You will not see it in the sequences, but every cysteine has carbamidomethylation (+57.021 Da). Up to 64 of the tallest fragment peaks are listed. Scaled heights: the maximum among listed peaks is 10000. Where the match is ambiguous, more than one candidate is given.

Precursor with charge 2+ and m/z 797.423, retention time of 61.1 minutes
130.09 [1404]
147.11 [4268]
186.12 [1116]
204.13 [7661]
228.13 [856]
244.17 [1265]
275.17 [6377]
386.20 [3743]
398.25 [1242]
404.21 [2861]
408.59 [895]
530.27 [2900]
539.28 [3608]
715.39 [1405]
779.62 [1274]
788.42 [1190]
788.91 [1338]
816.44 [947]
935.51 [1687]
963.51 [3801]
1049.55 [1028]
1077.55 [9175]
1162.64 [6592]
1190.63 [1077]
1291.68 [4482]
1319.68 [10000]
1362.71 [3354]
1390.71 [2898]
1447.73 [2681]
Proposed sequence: QLRPGYTFNIEAGK, probability 98%
Backbone bonds with an ion: 9 of 13 | Taxon: Cajanus cajan | Precursor neutral mass: 1592.831 Da
Fragment ions: y1+ = 147.11, y2+ = 204.13, y3+ = 275.17, y4+ = 404.21, b3+ = 398.25, b6+ = 715.39, b7+ = 816.44, b8+ = 963.51, b9+ = 1077.55, b9++ = 539.28, b10+ = 1190.63, b11+ = 1319.68, b12+ = 1390.71, b13+ = 1447.73, y1-NH3+ = 130.09, y2-H2O+ = 186.12, y4-H2O+ = 386.20, b9-H2O++ = 530.27, a8+ = 935.51, a9+ = 1049.55, a10+ = 1162.64, a11+ = 1291.68, a12+ = 1362.71, precursor-H2O++ = 788.42, precursor-NH3++ = 788.91, int NI = 228.13

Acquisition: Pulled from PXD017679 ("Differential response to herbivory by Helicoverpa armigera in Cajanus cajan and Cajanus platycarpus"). The biological source of the sample is Cajanus cajan. Recorded for this sample: material: leaf. The protein sample was treated with trypsin for digestion. The mass spectrometer used for acquisition was Q Exactive HF.